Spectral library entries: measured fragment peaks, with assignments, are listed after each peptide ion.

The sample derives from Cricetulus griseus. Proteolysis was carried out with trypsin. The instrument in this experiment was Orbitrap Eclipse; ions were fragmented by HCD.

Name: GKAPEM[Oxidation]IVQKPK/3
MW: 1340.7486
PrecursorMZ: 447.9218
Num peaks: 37
147.113 9 y(1)
149.023 100
149.045 6
152.278 4
167.033 21
169.098 4 b(2)-NH3
186.124 8 b(2)
223.063 8
224.064 5
239.150 4 b(3)-H2O
244.164 9 y(2)
272.168 3
299.455 3
315.650 4 b(6)²⁺
342.018 4
343.015 5
344.018 9
359.027 4
360.027 17
361.027 18
362.026 33
424.736 3
426.589 8 p-CH4SO³⁺
430.091 8
430.562 4
432.086 11
483.264 3
488.262 4
500.320 6 y(4)
543.305 9 y(9)²⁺
557.316 3
578.822 11 y(10)²⁺
599.387 10 y(5)
630.293 5 b(6)
743.380 4 b(7)
861.397 4
1067.120 3
Confidence: 99%

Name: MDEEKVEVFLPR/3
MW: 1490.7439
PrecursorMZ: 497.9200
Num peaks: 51
156.645 7
161.354 6
166.085 12
173.129 9
174.057 10
175.119 14 y(1)
185.164 17
199.179 18
200.136 8
201.068 16
201.123 11
217.081 10 internal DE-CO
219.079 15 a(2)
233.163 11
240.134 27 internal EK-H2O
245.076 24 internal DE
247.074 23 b(2)
255.145 21 y(2)-NH3
258.146 11 internal EK
272.171 50 y(2)
316.150 8
385.256 24 y(3)
385.715 8
468.245 10
486.258 8 internal EEKV
494.300 13 y(8)²⁺
503.271 13
505.155 9 b(4)
532.322 83 y(4)
547.794 8
558.822 9 y(9)²⁺
559.327 10 y(9)²⁺ 13C
601.278 15
614.343 16 y(10)-H2O²⁺
623.347 13 y(10)²⁺
631.389 41 y(5)
634.325 20
637.319 8
645.337 21
680.852 65 y(11)²⁺
718.356 27
730.341 8
733.333 9
760.433 100 y(6)
766.369 10
783.370 17
805.449 10
831.448 11
859.501 78 y(7)
861.377 10
987.585 12 y(8)
Confidence: 99%

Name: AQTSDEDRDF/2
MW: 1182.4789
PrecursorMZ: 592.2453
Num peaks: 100
129.102 42
129.113 3 immonium R
130.086 7
136.075 19
147.112 13
149.074 4
159.076 4
161.091 5
166.049 6
166.086 3 y(1)
171.076 4
172.107 3 a(2)
173.127 3
175.118 8
183.076 32 b(2)-NH3
185.163 11
189.087 4
199.180 22
200.102 43 b(2)
201.124 5
204.134 5
213.086 3
213.160 7
216.133 4
227.175 23
228.135 3
230.150 4
234.144 14
243.134 4
244.166 8
260.104 3
265.119 3
283.139 4 b(3)-H2O
284.124 3 b(3)-NH3
301.150 6 b(3)
301.187 5
355.069 8
356.217 14
358.174 3
390.208 4
414.742 3
437.216 9 y(3)
450.218 5
455.286 5
459.277 4
470.256 7
479.259 7
483.694 4 y(8)-H2O²⁺
520.946 3
521.282 4
530.267 4
530.763 6
535.802 11
538.720 5
539.210 3
547.721 11 y(9)-H2O²⁺
552.236 11 y(4)
558.638 3
558.984 3
566.215 4
574.722 10
582.776 3
583.343 4
584.277 4
594.306 4
601.339 22
644.834 3
645.338 4
663.272 3 y(5)-H2O
681.276 16 y(5)
712.378 5
712.786 4
716.377 5
719.319 3
729.398 30
736.342 14
742.338 4
745.395 4
766.250 4
780.914 8
796.304 18 y(6)
819.329 3
823.366 4
828.470 21
829.458 3
837.320 4
865.328 8 y(7)-H2O
882.384 4
883.333 34 y(7)
924.427 13
952.411 14
957.507 26
966.374 4 y(8)-H2O
984.387 100 y(8)
994.372 8
1008.502 4
1039.445 6
1058.524 3
1059.522 8
1095.414 11 y(9)-NH3
Confidence: 99%

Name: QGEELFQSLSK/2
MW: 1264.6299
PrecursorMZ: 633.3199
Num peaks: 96
134.619 5
136.075 13
141.102 6
143.082 9
147.112 29 y(1)
168.076 6 b(2)-H2O
169.061 6 b(2)-NH3
169.097 17
171.113 26
173.128 20
175.119 10
181.096 37
182.527 5
186.087 5 b(2)
187.145 7
197.128 17
199.108 40
199.180 8
201.124 10
215.138 40
216.136 5 y(2)-H2O
225.124 16
226.123 7
227.175 9
229.117 7
234.144 26 y(2)
240.134 18
241.081 20
243.134 17
248.159 5
249.161 6
259.091 6
261.160 7
270.108 4
283.177 5
294.179 26
298.103 20 b(3)-NH3
311.170 24
312.190 13
347.229 5 y(3)
354.165 15
354.214 6
372.175 12
382.207 14
409.139 8
421.182 8
425.236 9
426.161 7 b(4)-H2O
427.146 30 b(4)-NH3
434.261 25 y(4)
447.259 8
453.233 13
477.756 6
504.227 6
534.292 7
539.242 8 b(5)-H2O
540.225 9 b(5)-NH3
542.762 6
544.312 5 y(5)-H2O
545.287 9 y(5)-NH3
557.340 27
562.315 18 y(5)
568.223 14
585.317 5
615.306 10
617.300 10
624.316 100 p-H2O²⁺
644.370 23
681.302 29
706.329 5
709.385 64 y(6)
730.387 10
756.397 7
791.441 38
794.388 26
814.409 10
818.323 5
822.462 27 y(7)
829.459 8
883.464 59
893.454 16
901.404 7 b(8)-H2O
935.509 8
951.513 17 y(8)
954.502 76
1022.484 8
1023.497 11
1065.484 6
1067.588 40
1080.541 8 y(9)
1084.545 7
1096.564 7
1097.547 7
1137.581 13 y(10)
1168.630 16
1169.648 6
Confidence: 99%